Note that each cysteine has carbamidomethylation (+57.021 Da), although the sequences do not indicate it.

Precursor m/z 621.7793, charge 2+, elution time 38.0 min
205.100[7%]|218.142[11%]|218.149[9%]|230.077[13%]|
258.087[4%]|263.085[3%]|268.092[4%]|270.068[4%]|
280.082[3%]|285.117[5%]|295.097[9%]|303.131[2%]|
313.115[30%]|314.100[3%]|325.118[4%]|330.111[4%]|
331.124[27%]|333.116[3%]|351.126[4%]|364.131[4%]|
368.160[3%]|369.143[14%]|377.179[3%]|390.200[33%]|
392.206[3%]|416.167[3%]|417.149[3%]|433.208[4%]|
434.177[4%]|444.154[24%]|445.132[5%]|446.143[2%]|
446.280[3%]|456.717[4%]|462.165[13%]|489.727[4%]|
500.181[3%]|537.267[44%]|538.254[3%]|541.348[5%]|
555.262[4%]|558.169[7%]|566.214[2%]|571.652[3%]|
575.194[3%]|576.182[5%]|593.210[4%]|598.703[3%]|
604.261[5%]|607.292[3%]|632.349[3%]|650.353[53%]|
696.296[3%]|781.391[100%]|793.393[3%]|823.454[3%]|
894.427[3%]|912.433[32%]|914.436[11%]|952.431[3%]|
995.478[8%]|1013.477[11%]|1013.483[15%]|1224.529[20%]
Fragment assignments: 218.149 y2, 230.077 b2, 303.131 a3, 313.115 b3-H2O, 314.100 b3-NH3, 331.124 b3, 390.200 y4, 433.208 int(LFGD), 444.154 b4-H2O, 445.132 b4-NH3, 456.717 y8++, 462.165 b4, 537.267 y5, 555.262 y10-H2O++, 575.194 b5-H2O, 576.182 b5-NH3, 593.210 b5, 632.349 y6-H2O, 650.353 y6, 781.391 y7, 894.427 y8-H2O, 912.433 y8, 995.478 y9-H2O, 1013.477 y9
Assignment: DNTMMLFGDAK
Assignment confidence: confident, 99%
Protein match: NAD(P) transhydrogenase subunit beta (CCNA_03412, A0A0H3CEU9)
Residues whose order the peaks leave open: D1-N2, G8-D9, A10-K11

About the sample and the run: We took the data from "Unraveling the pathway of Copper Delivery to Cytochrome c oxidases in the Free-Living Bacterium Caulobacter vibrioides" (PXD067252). Sample source (organism): Caulobacter vibrioides NA1000. Recorded for this sample: strain: NA1000; material: whole cells. Peptides were generated by digestion with trypsin. The mass spectrometer used for acquisition was timsTOF Pro.